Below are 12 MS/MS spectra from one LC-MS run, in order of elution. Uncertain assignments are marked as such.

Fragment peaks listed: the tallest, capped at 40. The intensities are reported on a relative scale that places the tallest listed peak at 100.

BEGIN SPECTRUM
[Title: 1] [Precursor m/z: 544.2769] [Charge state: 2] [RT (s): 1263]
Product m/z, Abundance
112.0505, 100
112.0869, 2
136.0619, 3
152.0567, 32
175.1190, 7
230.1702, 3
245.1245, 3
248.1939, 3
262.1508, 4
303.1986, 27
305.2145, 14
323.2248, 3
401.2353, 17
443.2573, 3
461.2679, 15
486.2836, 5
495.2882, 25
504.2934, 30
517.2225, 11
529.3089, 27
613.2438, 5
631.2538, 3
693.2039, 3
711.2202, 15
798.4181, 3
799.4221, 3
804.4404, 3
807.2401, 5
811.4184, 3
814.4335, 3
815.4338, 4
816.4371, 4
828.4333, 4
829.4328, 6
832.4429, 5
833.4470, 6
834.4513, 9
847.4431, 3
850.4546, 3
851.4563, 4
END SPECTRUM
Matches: {"[TMTpro]-SS[Phospho]PAVSR": "fair", "[TMTpro]-S[Phospho]SPAVSR": "speculative"}
The peaks do not settle the modification site.
From protein: DENN domain-containing protein 4C (DENND4C, Q5VZ89)
Peak labels under the best match: immonium R-NH3 (112.0869), y1 (175.1190), y2-NH3 (245.1245), y2 (262.1508), whole tag (305.2145), b2-H3PO4 (461.2679), precursor-H3PO4++ (495.2882), y5 (529.3089)

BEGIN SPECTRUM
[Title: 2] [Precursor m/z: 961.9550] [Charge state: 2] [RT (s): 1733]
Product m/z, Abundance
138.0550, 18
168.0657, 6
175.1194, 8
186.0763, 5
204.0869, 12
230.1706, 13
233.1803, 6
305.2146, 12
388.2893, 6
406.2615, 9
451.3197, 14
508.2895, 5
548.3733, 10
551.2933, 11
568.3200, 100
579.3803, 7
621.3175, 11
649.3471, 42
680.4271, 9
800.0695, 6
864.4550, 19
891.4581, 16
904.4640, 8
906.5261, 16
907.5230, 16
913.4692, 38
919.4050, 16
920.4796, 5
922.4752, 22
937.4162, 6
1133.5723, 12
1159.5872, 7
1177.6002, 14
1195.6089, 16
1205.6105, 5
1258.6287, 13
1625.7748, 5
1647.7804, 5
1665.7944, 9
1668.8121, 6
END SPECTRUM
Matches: {"[TMTpro]-NSDGGS[Phospho]DPETQK[TMTpro]": "good"}
Modifications: a TMTpro tag on the N-terminus, phosphorylation on S6 and a TMTpro tag on K12
Theoretical neutral mass: 1921.8916 Da
Cleavages seen: 5 of 11
From protein: WW domain-binding protein 4 (WBP4, O75554)
Residues the ladder does not order: N1-D3, G4-D7, P8-E9
Peak labels: whole tag (305.2146), y1 (451.3197), y2 (579.3803), b3 (621.3175), y3 (680.4271), y5 (906.5261), y5 iso1 (907.5230), b7-H3PO4 (919.4050)

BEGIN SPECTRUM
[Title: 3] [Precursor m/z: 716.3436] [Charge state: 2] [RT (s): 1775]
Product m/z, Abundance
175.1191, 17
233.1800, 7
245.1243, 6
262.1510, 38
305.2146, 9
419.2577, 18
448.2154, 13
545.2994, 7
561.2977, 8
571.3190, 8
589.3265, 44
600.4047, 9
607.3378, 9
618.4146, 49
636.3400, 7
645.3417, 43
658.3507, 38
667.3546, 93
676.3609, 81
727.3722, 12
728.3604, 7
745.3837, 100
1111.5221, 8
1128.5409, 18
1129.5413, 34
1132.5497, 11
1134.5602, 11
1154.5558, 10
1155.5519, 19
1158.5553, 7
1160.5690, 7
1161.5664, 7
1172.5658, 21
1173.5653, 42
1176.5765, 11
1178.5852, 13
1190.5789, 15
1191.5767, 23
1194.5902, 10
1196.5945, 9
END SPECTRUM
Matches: {"[TMTpro]-NTS[Phospho]PSLGESR": "good", "[TMTpro]-NT[Phospho]SPSLGESR": "speculative"}
The peaks do not settle the modification site.
Modifications: a TMTpro tag on the N-terminus and phosphorylation on S3
Theoretical neutral mass: 1430.6727 Da
Cleavages seen: 6 of 9
From protein: Three-prime repair exonuclease 1 (TREX1, Q9NSU2)
Residues the ladder does not order: T2-S3, P4-S5, G7-E8
Peak labels under the best match: y1 (175.1191), y2-NH3 (245.1243), y2 (262.1510), whole tag (305.2146), b1 (419.2577), y4 (448.2154), y5 (561.2977), b3-H3PO4 (589.3265), precursor-H3PO4++ (667.3546), y7-H2O (727.3722), y7-NH3 (728.3604), y7 (745.3837)

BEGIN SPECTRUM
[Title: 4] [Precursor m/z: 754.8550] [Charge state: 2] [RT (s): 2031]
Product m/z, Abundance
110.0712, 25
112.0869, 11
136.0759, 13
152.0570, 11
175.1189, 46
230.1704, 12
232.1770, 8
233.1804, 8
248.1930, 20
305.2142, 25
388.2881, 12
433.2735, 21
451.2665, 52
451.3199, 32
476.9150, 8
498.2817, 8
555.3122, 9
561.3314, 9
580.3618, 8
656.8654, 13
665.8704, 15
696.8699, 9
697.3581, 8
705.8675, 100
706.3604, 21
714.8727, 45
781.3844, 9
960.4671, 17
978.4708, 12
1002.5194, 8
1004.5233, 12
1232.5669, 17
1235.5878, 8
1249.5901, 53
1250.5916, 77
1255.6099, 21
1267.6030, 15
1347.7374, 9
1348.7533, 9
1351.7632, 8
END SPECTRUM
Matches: {"[TMTpro]-QQS[Phospho]TNDYIR": "good"}
Modifications: a TMTpro tag on the N-terminus and phosphorylation on S3
Theoretical neutral mass: 1507.6993 Da
Cleavages seen: 5 of 8
From protein: CKLF-like MARVEL transmembrane domain-containing protein 4 (CMTM4, Q8IZR5)
Residues the ladder does not order: T4-D6, Y7-I8
Peak labels: immonium R-NH3 (112.0869), immonium Y (136.0759), y1 (175.1189), whole tag (305.2142), b1 (433.2735), y3 (451.2665), b2 (561.3314), precursor-H3PO4++ (705.8675), y6 (781.3844), b6-H3PO4 (960.4671), y8-H3PO4 (978.4708)

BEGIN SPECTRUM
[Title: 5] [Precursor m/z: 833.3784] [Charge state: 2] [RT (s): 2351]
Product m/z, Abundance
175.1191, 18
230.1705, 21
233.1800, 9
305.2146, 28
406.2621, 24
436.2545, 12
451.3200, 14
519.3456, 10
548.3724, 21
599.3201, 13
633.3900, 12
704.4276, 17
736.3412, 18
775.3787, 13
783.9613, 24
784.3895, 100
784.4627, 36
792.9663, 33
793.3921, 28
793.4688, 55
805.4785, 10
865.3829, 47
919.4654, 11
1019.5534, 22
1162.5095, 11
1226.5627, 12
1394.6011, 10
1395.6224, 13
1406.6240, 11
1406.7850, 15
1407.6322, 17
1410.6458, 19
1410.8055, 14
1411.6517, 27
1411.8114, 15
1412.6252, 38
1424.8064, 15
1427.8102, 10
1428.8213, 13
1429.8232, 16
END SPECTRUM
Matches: {"[TMTpro]-TLS[Phospho]DESIC[Carbamidomethyl]SNR": "firm"}
Modifications: a TMTpro tag on the N-terminus, phosphorylation on S3 and carbamidomethylation on C8
Theoretical neutral mass: 1664.7402 Da
Cleavages seen: 5 of 10
From protein: Signal-induced proliferation-associated 1-like protein 2 (SIPA1L2, Q9P2F8)
Residues the ladder does not order: S3-D4, S6-N10
Peak labels: y1 (175.1191), whole tag (305.2146), b1 (406.2621), b2 (519.3456), y6 (736.3412), precursor-H3PO4++ (784.3895), y7 (865.3829), b6-H3PO4 (919.4654), y10-H3PO4 (1162.5095)

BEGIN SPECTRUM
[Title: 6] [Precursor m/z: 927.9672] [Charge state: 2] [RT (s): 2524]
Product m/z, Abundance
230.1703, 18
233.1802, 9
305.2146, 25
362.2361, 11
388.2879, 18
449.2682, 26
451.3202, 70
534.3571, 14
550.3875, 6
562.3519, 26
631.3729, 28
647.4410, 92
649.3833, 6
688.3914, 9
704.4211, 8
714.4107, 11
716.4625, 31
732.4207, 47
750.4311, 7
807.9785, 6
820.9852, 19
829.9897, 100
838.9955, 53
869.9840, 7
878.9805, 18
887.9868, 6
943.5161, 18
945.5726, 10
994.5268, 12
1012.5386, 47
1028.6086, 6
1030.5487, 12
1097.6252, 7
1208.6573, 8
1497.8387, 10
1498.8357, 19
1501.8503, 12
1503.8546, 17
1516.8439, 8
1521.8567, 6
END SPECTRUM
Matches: {"[TMTpro]-GSIST[Phospho]PNS[Phospho]PVK[TMTpro]": "tentative", "[TMTpro]-GSIS[Phospho]TPNS[Phospho]PVK[TMTpro]": "speculative"}
The peaks do not settle the modification site.
From protein: Tetratricopeptide repeat protein 28 (TTC28, Q96AY4)
Peak labels under the best match: whole tag (305.2146), b1 (362.2361), b2 (449.2682), y1 (451.3202), a3 (534.3571), y2 (550.3875), b3 (562.3519), b4-H2O (631.3729), y3 (647.4410), b4 (649.3833), y4-H3PO4 (716.4625), b5-H3PO4 (732.4207), precursor-H3PO4++ (878.9805), b7-H3PO4 (943.5161)

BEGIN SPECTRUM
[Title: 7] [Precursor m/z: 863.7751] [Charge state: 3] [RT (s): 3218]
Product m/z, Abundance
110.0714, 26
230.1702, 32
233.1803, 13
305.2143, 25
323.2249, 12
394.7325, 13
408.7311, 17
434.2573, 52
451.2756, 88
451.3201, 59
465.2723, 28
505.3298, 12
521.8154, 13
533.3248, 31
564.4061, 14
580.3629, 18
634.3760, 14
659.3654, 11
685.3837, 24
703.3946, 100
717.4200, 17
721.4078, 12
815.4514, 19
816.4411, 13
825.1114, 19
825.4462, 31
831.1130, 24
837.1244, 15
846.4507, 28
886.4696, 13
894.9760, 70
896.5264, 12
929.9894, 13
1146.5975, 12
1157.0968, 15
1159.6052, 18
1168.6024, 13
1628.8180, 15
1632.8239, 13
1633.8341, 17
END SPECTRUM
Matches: {"[TMTpro]-EVTS[Phospho]PPPEEDRFQELK[TMTpro]": "good"}
Modifications: a TMTpro tag on the N-terminus, phosphorylation on S4 and a TMTpro tag on K16
Theoretical neutral mass: 2588.3020 Da
Cleavages seen: 7 of 15
From protein: BLOC-2 complex member HPS5 (HPS5, Q9UPZ3)
Residues the ladder does not order: P6-E14
Peak labels: whole tag (305.2143), b1 (434.2573), y1 (451.3201), a2 (505.3298), b2 (533.3248), y2 (564.4061), b3 (634.3760), b4-H3PO4 (703.3946), precursor-H3PO4+++ (831.1130), y11++ (846.4507), y12-NH3++ (886.4696), y12++ (894.9760)

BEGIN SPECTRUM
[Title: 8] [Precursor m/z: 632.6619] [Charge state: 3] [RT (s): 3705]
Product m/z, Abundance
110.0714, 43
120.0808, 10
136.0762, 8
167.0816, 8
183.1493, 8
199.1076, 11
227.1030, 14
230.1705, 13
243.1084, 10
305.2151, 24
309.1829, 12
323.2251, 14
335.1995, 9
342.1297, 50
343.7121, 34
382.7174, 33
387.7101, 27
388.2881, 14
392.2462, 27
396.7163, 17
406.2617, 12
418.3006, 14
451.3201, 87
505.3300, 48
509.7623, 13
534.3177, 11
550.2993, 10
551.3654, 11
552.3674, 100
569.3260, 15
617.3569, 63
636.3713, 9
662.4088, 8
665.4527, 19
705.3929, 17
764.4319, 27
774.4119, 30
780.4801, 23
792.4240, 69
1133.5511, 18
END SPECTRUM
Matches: {"[TMTpro]-SLMS[Phospho]SPEDLTK[TMTpro]": "tentative", "[TMTpro]-SLMSS[Phospho]PEDLTK[TMTpro]": "tentative"}
The peaks do not settle the modification site.
From protein: Microtubule-associated protein 1B (MAP1B, P46821)
Peak labels under the best match: internal-PE-CO (199.1076), internal-PE (227.1030), whole tag (305.2151), internal-PED (342.1297), b1 (392.2462), y1 (451.3201), b2 (505.3300), y2 (552.3674), b3 (636.3713), y3 (665.4527), b4-H3PO4 (705.3929), y4 (780.4801), b5-H3PO4 (792.4240), b8-H3PO4 (1133.5511)

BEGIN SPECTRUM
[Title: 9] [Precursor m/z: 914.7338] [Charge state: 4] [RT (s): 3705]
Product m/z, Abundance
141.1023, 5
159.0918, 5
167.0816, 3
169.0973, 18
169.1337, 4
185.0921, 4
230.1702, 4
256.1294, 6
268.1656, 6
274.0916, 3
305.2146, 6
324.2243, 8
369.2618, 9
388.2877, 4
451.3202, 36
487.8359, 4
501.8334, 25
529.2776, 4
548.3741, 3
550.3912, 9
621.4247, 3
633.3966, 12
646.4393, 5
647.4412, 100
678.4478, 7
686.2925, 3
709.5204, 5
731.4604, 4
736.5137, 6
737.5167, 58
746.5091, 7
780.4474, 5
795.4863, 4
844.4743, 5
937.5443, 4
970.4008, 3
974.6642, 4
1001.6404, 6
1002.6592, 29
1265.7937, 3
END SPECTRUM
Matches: {"[TMTpro]-K[TMTpro]PPAPPS[Phospho]PVQSQS[Phospho]PSTNWSPAVPVK[TMTpro]": "tentative", "[TMTpro]-K[TMTpro]PPAPPS[Phospho]PVQSQSPS[Phospho]TNWSPAVPVK[TMTpro]": "speculative", "[TMTpro]-K[TMTpro]PPAPPS[Phospho]PVQSQSPSTNWS[Phospho]PAVPVK[TMTpro]": "speculative", "[TMTpro]-K[TMTpro]PPAPPS[Phospho]PVQSQSPST[Phospho]NWSPAVPVK[TMTpro]": "speculative"}
The peaks do not settle the modification site.
From protein: Serine/arginine repetitive matrix protein 1 (SRRM1, Q8IYB3)
Peak labels under the best match: internal-PA-CO (141.1023), immonium W (159.0918), internal-PS-H2O (167.0816), internal-PA (169.0973), internal-PS (185.0921), internal-SPA (256.1294), internal-PAV (268.1656), whole tag (305.2146), y3++ (324.2243), b1++ (369.2618), y1 (451.3202), b4++ (501.8334), y2 (550.3912), b7-H3PO4++ (633.3966), y3 (647.4412), internal-PPS[Phospho]PVQ (686.2925), a1 (709.5204), b9-H3PO4++ (731.4604), b1 (737.5167), y4 (746.5091), b9++ (780.4474), b10-H3PO4++ (795.4863), b10++ (844.4743), a4 (974.6642), y7 (1001.6404), b4 (1002.6592), b7-H3PO4 (1265.7937)

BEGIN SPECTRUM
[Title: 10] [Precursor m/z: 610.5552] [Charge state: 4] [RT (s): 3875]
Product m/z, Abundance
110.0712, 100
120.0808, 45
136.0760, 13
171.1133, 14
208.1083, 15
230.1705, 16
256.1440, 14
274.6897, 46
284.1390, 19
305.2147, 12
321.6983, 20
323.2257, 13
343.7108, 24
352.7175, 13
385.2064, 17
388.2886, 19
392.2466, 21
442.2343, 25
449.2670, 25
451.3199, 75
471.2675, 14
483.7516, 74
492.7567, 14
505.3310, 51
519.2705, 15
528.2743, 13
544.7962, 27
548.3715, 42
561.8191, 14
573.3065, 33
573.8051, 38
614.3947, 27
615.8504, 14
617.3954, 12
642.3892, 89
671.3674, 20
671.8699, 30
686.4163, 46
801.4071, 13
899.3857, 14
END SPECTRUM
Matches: {"[TMTpro]-SLHPWYGIT[Phospho]PTSS[Phospho]PK[TMTpro]": "good", "[TMTpro]-SLHPWYGIT[Phospho]PTS[Phospho]SPK[TMTpro]": "speculative"}
The peaks do not settle the modification site.
Modifications: a TMTpro tag on the N-terminus, phosphorylation on T9, phosphorylation on S13 and a TMTpro tag on K15
Theoretical neutral mass: 2438.1934 Da
Cleavages seen: 7 of 14
From protein: MICAL-like protein 1 (MICALL1, Q8N3F8)
Residues the ladder does not order: P4-Y6, I8-S13
Peak labels under the best match: immonium H (110.0712), immonium Y (136.0760), internal-GI (171.1133), internal-PW-CO (256.1440), y2++ (274.6897), internal-PW (284.1390), whole tag (305.2147), b3++ (321.6983), y4-H3PO4++ (352.7175), b1 (392.2466), y1 (451.3199), b2 (505.3310), b6++ (544.7962), y2 (548.3715), b7++ (573.3065), b7++ iso1 (573.8051), a3 (614.3947), y3-H3PO4 (617.3954), b3 (642.3892), b9-H3PO4++ (671.3674), b9-H3PO4++ iso1 (671.8699)

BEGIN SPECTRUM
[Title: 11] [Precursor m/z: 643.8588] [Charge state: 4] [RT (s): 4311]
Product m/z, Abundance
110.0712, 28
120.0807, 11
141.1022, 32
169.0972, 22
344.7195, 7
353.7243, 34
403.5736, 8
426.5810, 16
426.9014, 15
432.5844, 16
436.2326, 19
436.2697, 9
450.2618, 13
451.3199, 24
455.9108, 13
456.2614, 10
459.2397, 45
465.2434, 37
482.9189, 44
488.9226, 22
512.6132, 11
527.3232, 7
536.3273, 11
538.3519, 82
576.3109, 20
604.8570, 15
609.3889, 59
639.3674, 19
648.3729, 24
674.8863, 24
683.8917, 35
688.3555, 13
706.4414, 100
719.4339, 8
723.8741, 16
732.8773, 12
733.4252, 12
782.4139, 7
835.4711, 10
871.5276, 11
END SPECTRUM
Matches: {"[TMTpro]-RILS[Phospho]DVTHSAVFGVPASK[TMTpro]": "good"}
Modifications: a TMTpro tag on the N-terminus, phosphorylation on S4 and a TMTpro tag on K18
Theoretical neutral mass: 2571.4071 Da
Cleavages seen: 8 of 17
From protein: AP2-associated protein kinase 1 (AAK1, Q2M2I8)
Residues the ladder does not order: R1-H8, F12-V14
Peak labels: immonium H (110.0712), immonium F (120.0807), internal-PA-CO (141.1022), internal-PA (169.0972), y4-H2O++ (344.7195), y4++ (353.7243), b8+++ (436.2326), b5-H3PO4++ (436.2697), y1 (451.3199), b9+++ (465.2434), b10+++ (488.9226), b7-H3PO4++ (536.3273), y2 (538.3519), b7-H2O++ (576.3109), b8-H3PO4++ (604.8570), y3 (609.3889), b9-H3PO4++ (648.3729), b10-H3PO4++ (683.8917), b9-H2O++ (688.3555), y4 (706.4414), b10-H2O++ (723.8741), b10++ (732.8773), b11-H3PO4++ (733.4252), b11++ (782.4139), b13-H3PO4++ (835.4711), b5-H3PO4 (871.5276)

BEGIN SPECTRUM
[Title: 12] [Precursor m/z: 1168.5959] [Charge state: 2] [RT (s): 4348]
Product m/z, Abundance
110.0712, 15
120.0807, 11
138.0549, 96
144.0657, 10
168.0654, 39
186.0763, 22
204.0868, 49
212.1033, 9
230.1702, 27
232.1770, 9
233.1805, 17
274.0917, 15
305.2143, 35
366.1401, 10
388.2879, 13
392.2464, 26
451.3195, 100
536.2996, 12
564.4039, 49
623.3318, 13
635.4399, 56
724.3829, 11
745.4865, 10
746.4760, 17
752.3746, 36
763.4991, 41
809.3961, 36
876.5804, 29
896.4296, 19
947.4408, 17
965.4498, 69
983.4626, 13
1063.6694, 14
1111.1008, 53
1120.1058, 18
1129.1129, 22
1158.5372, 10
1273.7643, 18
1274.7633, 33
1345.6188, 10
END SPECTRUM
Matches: {"[TMTpro]-SSGSEGSS[Phospho]PNWLQALK[TMTpro]": "firm"}
Modifications: a TMTpro tag on the N-terminus, phosphorylation on S8 and a TMTpro tag on K16
Theoretical neutral mass: 2335.1706 Da
Cleavages seen: 12 of 15
From protein: 182 kDa tankyrase-1-binding protein (TNKS1BP1, Q9C0C2)
Residues the ladder does not order: S2-G3, P9-W11
Peak labels: internal-PN (212.1033), whole tag (305.2143), b1 (392.2464), y1 (451.3195), b3 (536.2996), y2 (564.4039), b4 (623.3318), y3 (635.4399), a5 (724.3829), y4-H2O (745.4865), y4-NH3 (746.4760), b5 (752.3746), y4 (763.4991), b6 (809.3961), y5 (876.5804), b7 (896.4296), b8-H3PO4 (965.4498), y8 (1273.7643)

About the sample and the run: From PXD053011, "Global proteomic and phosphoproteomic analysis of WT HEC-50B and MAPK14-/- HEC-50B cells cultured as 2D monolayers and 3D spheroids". The sample was taken from Homo sapiens. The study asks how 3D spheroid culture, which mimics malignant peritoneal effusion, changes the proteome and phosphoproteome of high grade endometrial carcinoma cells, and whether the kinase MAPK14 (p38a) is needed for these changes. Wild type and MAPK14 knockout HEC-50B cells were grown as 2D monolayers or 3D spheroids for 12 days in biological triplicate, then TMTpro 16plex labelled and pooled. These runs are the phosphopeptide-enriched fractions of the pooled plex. Sample conditions: strain: HEC-50B; material: cells; time: 12 days culture; extract: phosphopeptides (Fe-NTA enrichment); mixed conditions: wild type and MAPK14 knockout, 2D monolayer and 3D spheroid; fraction: 4. Protease for the digest: trypsin. Acquisition details: instrument Orbitrap Exploris 480, fragmentation HCD.